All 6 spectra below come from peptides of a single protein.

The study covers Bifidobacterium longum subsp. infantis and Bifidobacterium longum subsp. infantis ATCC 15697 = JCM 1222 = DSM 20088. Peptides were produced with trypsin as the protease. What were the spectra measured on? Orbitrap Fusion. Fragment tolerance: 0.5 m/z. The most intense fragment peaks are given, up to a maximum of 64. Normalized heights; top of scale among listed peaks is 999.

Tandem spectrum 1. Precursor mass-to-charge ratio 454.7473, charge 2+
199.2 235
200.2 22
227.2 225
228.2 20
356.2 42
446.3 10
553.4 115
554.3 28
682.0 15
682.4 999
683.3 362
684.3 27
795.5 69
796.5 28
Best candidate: IIEGYWK, probability 99%
Marked peaks:
199.2 235 a2+
200.2 22 unknown
227.2 225 b2+
228.2 20 unknown
356.2 42 b3+
446.3 10 unknown
553.4 115 y4+
554.3 28 y4+ 13C
682.0 15 unknown
682.4 999 y5+
683.3 362 y5+ 13C
684.3 27 unknown
795.5 69 y6+
796.5 28 y6+ 13C

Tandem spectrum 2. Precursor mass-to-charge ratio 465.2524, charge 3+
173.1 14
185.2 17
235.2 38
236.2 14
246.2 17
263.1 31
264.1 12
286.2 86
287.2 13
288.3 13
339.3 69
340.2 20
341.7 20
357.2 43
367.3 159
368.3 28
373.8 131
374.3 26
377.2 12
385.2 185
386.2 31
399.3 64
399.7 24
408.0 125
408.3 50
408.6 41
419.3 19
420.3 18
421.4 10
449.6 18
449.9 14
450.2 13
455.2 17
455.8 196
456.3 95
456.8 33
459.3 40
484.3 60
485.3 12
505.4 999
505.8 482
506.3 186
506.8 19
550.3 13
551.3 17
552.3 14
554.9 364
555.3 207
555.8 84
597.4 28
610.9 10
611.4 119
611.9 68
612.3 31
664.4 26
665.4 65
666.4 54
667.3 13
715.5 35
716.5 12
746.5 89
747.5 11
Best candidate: GDLVVLDAIHDAR, probability 99%
Marked peaks:
173.1 14 unknown
185.2 17 unknown
235.2 38 unknown
236.2 14 unknown
246.2 17 unknown
263.1 31 unknown
264.1 12 unknown
286.2 86 b3+
287.2 13 unknown
288.3 13 unknown
339.3 69 unknown
340.2 20 unknown
341.7 20 y6++
357.2 43 unknown
367.3 159 b4-H2O+
368.3 28 b4-H2O+ 13C
373.8 131 unknown
374.3 26 unknown
377.2 12 unknown
385.2 185 b4+
386.2 31 b4+ 13C
399.3 64 y7++
399.7 24 unknown
408.0 125 y11+++
408.3 50 unknown
408.6 41 unknown
419.3 19 unknown
420.3 18 unknown
421.4 10 unknown
449.6 18 unknown
449.9 14 unknown
450.2 13 unknown
455.2 17 unknown
455.8 196 y8++
456.3 95 unknown
456.8 33 unknown
459.3 40 unknown
484.3 60 b5+
485.3 12 b5+ 13C
505.4 999 y9++
505.8 482 unknown
506.3 186 unknown
506.8 19 unknown
550.3 13 unknown
551.3 17 unknown
552.3 14 unknown
554.9 364 y10++
555.3 207 unknown
555.8 84 unknown
597.4 28 b6+
610.9 10 unknown
611.4 119 y5+
611.9 68 unknown
612.3 31 unknown
664.4 26 unknown
665.4 65 unknown
666.4 54 unknown
667.3 13 unknown
715.5 35 unknown
716.5 12 unknown
746.5 89 unknown
747.5 11 unknown

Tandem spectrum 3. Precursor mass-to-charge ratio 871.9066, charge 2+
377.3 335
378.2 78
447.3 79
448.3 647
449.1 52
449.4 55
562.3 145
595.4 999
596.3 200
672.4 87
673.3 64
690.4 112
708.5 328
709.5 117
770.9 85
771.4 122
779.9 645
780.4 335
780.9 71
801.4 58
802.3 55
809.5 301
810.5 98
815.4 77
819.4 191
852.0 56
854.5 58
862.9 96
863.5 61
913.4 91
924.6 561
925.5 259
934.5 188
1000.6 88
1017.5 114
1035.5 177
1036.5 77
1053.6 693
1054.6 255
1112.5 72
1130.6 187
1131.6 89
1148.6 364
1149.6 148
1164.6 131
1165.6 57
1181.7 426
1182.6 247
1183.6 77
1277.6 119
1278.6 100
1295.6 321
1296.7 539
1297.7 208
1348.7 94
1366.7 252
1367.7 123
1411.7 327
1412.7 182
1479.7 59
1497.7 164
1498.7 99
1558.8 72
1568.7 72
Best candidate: LAFDDQEDTLFAMAR, probability 99%
Marked peaks:
377.3 335 y3+
378.2 78 y3+ 13C
447.3 79 b4+
448.3 647 y4+
449.1 52 y4+ 13C
449.4 55 unknown
562.3 145 b5+
595.4 999 y5+
596.3 200 y5+ 13C
672.4 87 b6-H2O+
673.3 64 unknown
690.4 112 b6+
708.5 328 y6+
709.5 117 y6+ 13C
770.9 85 y13-H2O++
771.4 122 unknown
779.9 645 y13++
780.4 335 unknown
780.9 71 unknown
801.4 58 b7-H2O+
802.3 55 unknown
809.5 301 y7+
810.5 98 y7+ 13C
815.4 77 y14++
819.4 191 b7+
852.0 56 unknown
854.5 58 unknown
862.9 96 precursor-H2O++
863.5 61 unknown
913.4 91 unknown
924.6 561 y8+
925.5 259 y8+ 13C
934.5 188 b8+
1000.6 88 unknown
1017.5 114 b9-H2O+
1035.5 177 b9+
1036.5 77 unknown
1053.6 693 y9+
1054.6 255 y9+ 13C
1112.5 72 unknown
1130.6 187 b10-H2O+
1131.6 89 unknown
1148.6 364 b10+
1149.6 148 b10+ 13C
1164.6 131 y10-NH3+
1165.6 57 y10-NH3+ 13C
1181.7 426 y10+
1182.6 247 y10+ 13C
1183.6 77 unknown
1277.6 119 b11-H2O+
1278.6 100 unknown
1295.6 321 b11+
1296.7 539 y11+
1297.7 208 y11+ 13C
1348.7 94 b12-H2O+
1366.7 252 b12+
1367.7 123 b12+ 13C
1411.7 327 y12+
1412.7 182 y12+ 13C
1479.7 59 b13-H2O+
1497.7 164 b13+
1498.7 99 b13+ 13C
1558.8 72 y13+
1568.7 72 b14+

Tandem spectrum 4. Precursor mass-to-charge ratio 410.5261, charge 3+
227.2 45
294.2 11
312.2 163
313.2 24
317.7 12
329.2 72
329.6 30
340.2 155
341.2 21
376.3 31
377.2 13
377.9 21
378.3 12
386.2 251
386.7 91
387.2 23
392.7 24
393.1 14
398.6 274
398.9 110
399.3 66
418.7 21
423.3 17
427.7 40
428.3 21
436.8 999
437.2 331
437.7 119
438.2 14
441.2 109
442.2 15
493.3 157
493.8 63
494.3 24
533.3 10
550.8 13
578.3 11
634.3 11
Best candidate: EDITHEEQTK, probability 99%
Marked peaks:
227.2 45 unknown
294.2 11 unknown
312.2 163 unknown
313.2 24 unknown
317.7 12 unknown
329.2 72 unknown
329.6 30 unknown
340.2 155 b3-H2O+
341.2 21 unknown
376.3 31 y3+
377.2 13 unknown
377.9 21 unknown
378.3 12 unknown
386.2 251 y6++
386.7 91 unknown
387.2 23 unknown
392.7 24 unknown
393.1 14 unknown
398.6 274 unknown
398.9 110 unknown
399.3 66 unknown
418.7 21 unknown
423.3 17 unknown
427.7 40 unknown
428.3 21 unknown
436.8 999 y7++
437.2 331 unknown
437.7 119 unknown
438.2 14 unknown
441.2 109 b4-H2O+
442.2 15 b4-H2O+ 13C
493.3 157 y8++
493.8 63 unknown
494.3 24 unknown
533.3 10 unknown
550.8 13 unknown
578.3 11 unknown
634.3 11 unknown

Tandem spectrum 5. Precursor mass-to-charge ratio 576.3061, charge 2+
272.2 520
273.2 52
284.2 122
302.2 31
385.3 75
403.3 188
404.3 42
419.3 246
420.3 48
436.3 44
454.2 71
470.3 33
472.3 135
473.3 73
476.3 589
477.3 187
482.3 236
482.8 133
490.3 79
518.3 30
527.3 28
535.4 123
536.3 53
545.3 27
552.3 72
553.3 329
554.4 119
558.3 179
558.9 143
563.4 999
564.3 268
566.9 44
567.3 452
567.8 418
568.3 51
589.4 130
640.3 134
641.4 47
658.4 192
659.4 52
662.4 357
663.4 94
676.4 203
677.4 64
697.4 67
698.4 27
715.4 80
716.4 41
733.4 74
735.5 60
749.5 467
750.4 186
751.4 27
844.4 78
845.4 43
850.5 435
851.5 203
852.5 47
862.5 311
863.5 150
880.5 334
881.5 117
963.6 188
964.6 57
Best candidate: STLTSVSGFPR, probability 99%
Marked peaks:
272.2 520 y2+
273.2 52 unknown
284.2 122 b3-H2O+
302.2 31 b3+
385.3 75 b4-H2O+
403.3 188 b4+
404.3 42 b4+ 13C
419.3 246 y3+
420.3 48 y3+ 13C
436.3 44 unknown
454.2 71 unknown
470.3 33 unknown
472.3 135 b5-H2O+
473.3 73 unknown
476.3 589 y4+
477.3 187 y4+ 13C
482.3 236 y9++
482.8 133 unknown
490.3 79 b5+
518.3 30 unknown
527.3 28 unknown
535.4 123 unknown
536.3 53 unknown
545.3 27 y5-H2O+
552.3 72 unknown
553.3 329 unknown
554.4 119 unknown
558.3 179 unknown
558.9 143 unknown
563.4 999 y5+
564.3 268 y5+ 13C
566.9 44 unknown
567.3 452 precursor-H2O++
567.8 418 unknown
568.3 51 unknown
589.4 130 b6+
640.3 134 unknown
641.4 47 unknown
658.4 192 b7-H2O+
659.4 52 b7-H2O+ 13C
662.4 357 y6+
663.4 94 y6+ 13C
676.4 203 b7+
677.4 64 b7+ 13C
697.4 67 unknown
698.4 27 unknown
715.4 80 b8-H2O+
716.4 41 b8-H2O+ 13C
733.4 74 b8+
735.5 60 unknown
749.5 467 y7+
750.4 186 y7+ 13C
751.4 27 unknown
844.4 78 unknown
845.4 43 unknown
850.5 435 y8+
851.5 203 y8+ 13C
852.5 47 unknown
862.5 311 b9-H2O+
863.5 150 b9-H2O+ 13C
880.5 334 b9+
881.5 117 b9+ 13C
963.6 188 y9+
964.6 57 y9+ 13C

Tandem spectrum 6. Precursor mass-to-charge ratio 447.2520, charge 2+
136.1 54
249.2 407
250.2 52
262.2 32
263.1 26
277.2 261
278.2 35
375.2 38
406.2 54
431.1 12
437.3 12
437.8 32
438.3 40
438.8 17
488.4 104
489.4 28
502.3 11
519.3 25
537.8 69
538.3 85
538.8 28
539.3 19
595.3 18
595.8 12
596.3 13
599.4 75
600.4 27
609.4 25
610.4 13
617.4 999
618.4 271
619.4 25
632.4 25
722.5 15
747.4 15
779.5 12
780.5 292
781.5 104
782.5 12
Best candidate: IYEILDK, probability 98%
Marked peaks:
136.1 54 imm Y
249.2 407 a2+
250.2 52 unknown
262.2 32 y2+
263.1 26 unknown
277.2 261 b2+
278.2 35 unknown
375.2 38 y3+
406.2 54 b3+
431.1 12 unknown
437.3 12 unknown
437.8 32 unknown
438.3 40 precursor-H2O++
438.8 17 unknown
488.4 104 y4+
489.4 28 y4+ 13C
502.3 11 unknown
519.3 25 b4+
537.8 69 unknown
538.3 85 unknown
538.8 28 unknown
539.3 19 unknown
595.3 18 unknown
595.8 12 unknown
596.3 13 unknown
599.4 75 y5-H2O+
600.4 27 unknown
609.4 25 unknown
610.4 13 unknown
617.4 999 y5+
618.4 271 y5+ 13C
619.4 25 unknown
632.4 25 b5+
722.5 15 unknown
747.4 15 b6+
779.5 12 unknown
780.5 292 y6+
781.5 104 y6+ 13C
782.5 12 unknown

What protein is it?
5-methyltetrahydropteroyltriglutamate--homocysteine methyltransferase (metE, B7GRV8, Bifidobacterium longum).

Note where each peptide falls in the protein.
STLTSVSGFPR (2-12), IIEGYWK (22-28), LAFDDQEDTLFAMAR (87-101), EDITHEEQTK (576-585), GDLVVLDAIHDAR (680-692), IYEILDK (719-725).

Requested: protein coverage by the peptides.
The peptides cover 63 of the 767 residues, i.e. 8%.